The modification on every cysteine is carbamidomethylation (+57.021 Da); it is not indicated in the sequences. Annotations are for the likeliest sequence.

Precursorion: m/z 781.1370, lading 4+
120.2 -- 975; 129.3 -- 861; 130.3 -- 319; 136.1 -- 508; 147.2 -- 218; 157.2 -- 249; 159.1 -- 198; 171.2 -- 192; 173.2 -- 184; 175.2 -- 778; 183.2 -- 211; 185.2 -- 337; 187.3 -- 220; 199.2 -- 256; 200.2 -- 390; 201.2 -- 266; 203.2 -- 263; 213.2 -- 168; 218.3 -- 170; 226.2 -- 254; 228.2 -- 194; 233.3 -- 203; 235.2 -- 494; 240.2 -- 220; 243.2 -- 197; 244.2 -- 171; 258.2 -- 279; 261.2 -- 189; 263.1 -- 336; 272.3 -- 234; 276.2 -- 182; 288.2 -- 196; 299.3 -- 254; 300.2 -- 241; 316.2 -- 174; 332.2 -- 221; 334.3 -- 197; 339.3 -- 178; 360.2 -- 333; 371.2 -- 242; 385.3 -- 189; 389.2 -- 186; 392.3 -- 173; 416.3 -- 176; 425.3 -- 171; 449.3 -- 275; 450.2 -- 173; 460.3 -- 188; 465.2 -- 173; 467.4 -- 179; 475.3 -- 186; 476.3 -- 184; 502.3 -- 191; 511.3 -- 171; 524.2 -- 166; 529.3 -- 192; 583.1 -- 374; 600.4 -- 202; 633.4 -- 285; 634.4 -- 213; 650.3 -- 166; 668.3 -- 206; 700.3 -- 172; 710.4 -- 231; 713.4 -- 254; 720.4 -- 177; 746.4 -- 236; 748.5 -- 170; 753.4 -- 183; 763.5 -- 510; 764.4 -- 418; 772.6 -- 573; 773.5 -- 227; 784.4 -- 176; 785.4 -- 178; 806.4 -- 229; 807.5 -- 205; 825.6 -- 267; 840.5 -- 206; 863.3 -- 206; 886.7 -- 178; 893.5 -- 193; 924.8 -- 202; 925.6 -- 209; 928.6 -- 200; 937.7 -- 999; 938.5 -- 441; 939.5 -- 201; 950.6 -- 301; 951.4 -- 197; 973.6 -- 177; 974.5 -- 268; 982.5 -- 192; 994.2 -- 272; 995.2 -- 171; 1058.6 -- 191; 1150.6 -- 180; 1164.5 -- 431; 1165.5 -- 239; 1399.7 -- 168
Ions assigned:
  147.2 y1
  218.3 y2
  449.3 y4
  840.5 y7
  1164.5 y10
  583.1 y10²⁺
  937.7 y16²⁺
  994.2 y17²⁺
  772.6 y20³⁺
  203.2 b2
  465.2 b4
  720.4 b7
  200.2 y2-H2O
  332.2 b3-H2O
  175.2 a2
  120.2 immonium F
  136.1 immonium Y
  1165.5 y10 iso1
Potential peptides:
1) DSFDALASAEKLPYSKPHPQVYLDCAAK, probability 99%
Elemental formula: C140H213N35O44S
Precursor mass error: -1.2 ppm
Bonds covered: 11 of 27
Taxon: Escherichia coli
Stretches of unproven order: D1-S2, F3-D4, A5-A7, A9-K11, P13-H18, P19-V21, Y22-D24, C25-A26

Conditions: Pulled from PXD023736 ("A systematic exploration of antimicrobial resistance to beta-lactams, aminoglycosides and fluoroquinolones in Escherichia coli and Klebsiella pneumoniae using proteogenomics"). The biological material was derived from Escherichia coli. Conditions of this sample: material: cell pellet; medium: Mueller-Hinton II broth; time: overnight culture. The enzyme used for digestion was trypsin. The spectra come from Orbitrap Fusion Lumos, and fragmentation was by HCD. Expect fragment mass errors of up to 0.5 m/z.